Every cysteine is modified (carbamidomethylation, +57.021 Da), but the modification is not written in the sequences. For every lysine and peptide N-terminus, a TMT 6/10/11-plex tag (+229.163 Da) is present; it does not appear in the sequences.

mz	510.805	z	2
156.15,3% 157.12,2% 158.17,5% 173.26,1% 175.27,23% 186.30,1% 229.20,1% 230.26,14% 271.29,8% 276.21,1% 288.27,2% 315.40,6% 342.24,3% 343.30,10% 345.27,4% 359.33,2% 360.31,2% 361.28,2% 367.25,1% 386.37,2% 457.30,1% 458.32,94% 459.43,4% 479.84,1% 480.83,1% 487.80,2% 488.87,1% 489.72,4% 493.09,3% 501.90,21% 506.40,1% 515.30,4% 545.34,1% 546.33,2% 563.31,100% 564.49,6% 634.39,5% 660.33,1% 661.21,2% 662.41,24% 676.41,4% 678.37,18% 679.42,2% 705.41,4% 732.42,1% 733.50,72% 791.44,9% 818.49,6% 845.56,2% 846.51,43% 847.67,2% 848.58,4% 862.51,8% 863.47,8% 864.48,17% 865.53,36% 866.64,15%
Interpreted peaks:
175.27,y1
288.27,y2
563.31,y5
678.37,y6
343.30,b1
458.32,b2
515.30,b3
662.41,b4
733.50,b5
846.51,b6
158.17,y1-NH3
271.29,y2-NH3
342.24,y3-NH3
315.40,a1
634.39,a4
705.41,a5
818.49,a6
501.90,prec-H2O++
459.43,b2 13C
564.49,y5 13C
679.42,y6 13C
847.67,b6 13C
Assignment: LDGFALR (firm)
Modifications: only the fixed ones | Formula: C44[13C]4H78N11[15N]O12 | Matched intensity: 74% | Organism: Paratrimastix pyriformis | Neutral mass: 1019.595 Da

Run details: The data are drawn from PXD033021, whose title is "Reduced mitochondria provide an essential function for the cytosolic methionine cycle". Species of origin: Paratrimastix pyriformis. Recorded for this sample: material: cells; tmt channels: differential centrifugation subcellular fractions (LOPIT). Proteins were subjected to digestion with trypsin. Run on Orbitrap Fusion, fragmented with CID. Fragment masses are of low resolution, good to about 0.5 m/z.